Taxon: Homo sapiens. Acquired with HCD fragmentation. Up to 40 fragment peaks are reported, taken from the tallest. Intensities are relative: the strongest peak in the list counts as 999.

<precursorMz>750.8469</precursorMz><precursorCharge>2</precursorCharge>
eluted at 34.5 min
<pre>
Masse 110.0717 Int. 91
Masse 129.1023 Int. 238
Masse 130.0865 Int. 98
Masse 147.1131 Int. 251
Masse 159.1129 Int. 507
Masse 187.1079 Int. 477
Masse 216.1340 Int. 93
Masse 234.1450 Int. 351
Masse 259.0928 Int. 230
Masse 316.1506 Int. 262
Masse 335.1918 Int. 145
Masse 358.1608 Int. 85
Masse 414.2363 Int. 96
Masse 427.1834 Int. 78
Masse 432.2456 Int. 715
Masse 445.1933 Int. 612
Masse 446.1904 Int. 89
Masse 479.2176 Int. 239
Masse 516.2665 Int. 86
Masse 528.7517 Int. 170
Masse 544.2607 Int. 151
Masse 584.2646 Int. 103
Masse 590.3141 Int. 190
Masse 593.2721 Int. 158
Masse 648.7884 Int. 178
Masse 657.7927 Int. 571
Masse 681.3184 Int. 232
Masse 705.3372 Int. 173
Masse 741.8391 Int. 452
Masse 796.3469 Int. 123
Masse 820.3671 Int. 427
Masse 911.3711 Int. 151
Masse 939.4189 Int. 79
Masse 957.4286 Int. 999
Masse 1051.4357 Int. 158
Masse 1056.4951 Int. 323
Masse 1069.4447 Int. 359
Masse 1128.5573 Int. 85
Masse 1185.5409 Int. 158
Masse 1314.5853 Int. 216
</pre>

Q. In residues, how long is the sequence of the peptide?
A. It has 14 residues.

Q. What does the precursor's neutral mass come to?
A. It comes to 1499.679 Da, via (m/z − 1.00728) × 2.

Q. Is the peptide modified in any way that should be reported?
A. None to report.

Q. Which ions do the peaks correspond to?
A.
147.1131,y1
234.1450,y2
335.1918,y3
432.2456,y4
590.3141,y6
705.3372,y7
820.3671,y8
957.4286,y9
479.2176,y9²⁺
1056.4951,y10
528.7517,y10²⁺
1185.5409,y11
593.2721,y11²⁺
1314.5853,y12
657.7927,y12²⁺
187.1079,b2
316.1506,b3
445.1933,b4
544.2607,b5
681.3184,b6
796.3469,b7
911.3711,b8
1069.4447,b10
129.1023,y1-H2O
130.0865,y1-NH3
216.1340,y2-H2O
414.2363,y4-H2O
516.2665,y5-NH3
939.4189,y9-H2O
584.2646,y11-H2O²⁺
648.7884,y12-H2O²⁺
427.1834,b4-H2O
1051.4357,b10-H2O
159.1129,a2
741.8391,prec-H2O²⁺
259.0928,int(EE)
358.1608,int(VEE)
110.0717,immonium H

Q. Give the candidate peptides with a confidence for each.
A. SVEEVHDDGTPTSK 99%

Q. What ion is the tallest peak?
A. The ion at m/z 957.4286 is y9, corresponding to the last 9 residues (HDDGTPTSK), charge 1+.

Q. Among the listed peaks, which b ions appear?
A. b2, b3, b4, b5, b6, b7, b8 and b10.

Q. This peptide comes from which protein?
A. 26S proteasome non-ATPase regulatory subunit 7 (PSMD7, P51665), residues 140 to 153.

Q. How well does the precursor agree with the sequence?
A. Taking 750.8443 as the calculated m/z, the error equals +3.5 ppm.